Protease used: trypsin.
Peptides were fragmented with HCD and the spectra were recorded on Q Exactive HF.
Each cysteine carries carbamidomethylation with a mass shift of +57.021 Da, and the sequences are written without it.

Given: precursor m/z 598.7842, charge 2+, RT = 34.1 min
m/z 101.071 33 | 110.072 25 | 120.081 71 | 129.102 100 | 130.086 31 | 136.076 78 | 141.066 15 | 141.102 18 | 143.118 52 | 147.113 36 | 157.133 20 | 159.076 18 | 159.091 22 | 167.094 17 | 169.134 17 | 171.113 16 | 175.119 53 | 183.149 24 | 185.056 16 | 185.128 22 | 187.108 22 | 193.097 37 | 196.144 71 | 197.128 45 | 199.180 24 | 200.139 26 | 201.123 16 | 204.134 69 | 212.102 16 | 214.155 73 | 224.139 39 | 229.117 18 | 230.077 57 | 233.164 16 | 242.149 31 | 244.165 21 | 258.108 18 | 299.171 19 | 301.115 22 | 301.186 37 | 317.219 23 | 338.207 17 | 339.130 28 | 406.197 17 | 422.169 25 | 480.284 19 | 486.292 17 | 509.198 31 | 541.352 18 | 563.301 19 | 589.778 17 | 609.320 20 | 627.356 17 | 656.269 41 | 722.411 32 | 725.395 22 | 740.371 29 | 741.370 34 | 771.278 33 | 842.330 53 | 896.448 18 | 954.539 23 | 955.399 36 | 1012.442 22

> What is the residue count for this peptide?
Peptide length = 10 residues.

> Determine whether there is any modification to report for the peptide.
The answer is no.

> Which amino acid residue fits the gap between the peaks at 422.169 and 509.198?
For a gap of 87.029, the match is serine (S), with residue mass 87.032.

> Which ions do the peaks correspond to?
101.07 -> a1, 120.08 -> imm(F), 129.10 -> y1-H2O, 130.09 -> y1-NH3, 147.11 -> y1, 214.16 -> a2, 224.14 -> b2-H2O, 242.15 -> b2, 338.21 -> b3-NH3, 422.17 -> y3, 509.20 -> y4, 589.78 -> p-H2O^2, 656.27 -> y5, 842.33 -> y7

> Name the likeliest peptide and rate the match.
QLLADFSCDK (prob. 99%)

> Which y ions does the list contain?
y1, y3, y4, y5 and y7.

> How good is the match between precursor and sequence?
Referenced to the computed m/z of 598.7844, the error is -0.4 ppm.

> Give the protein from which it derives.
protein-glutamine gamma-glutamyltransferase (TGM3, F6YMM5), residues 671 to 680.

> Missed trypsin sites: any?
Count: 0.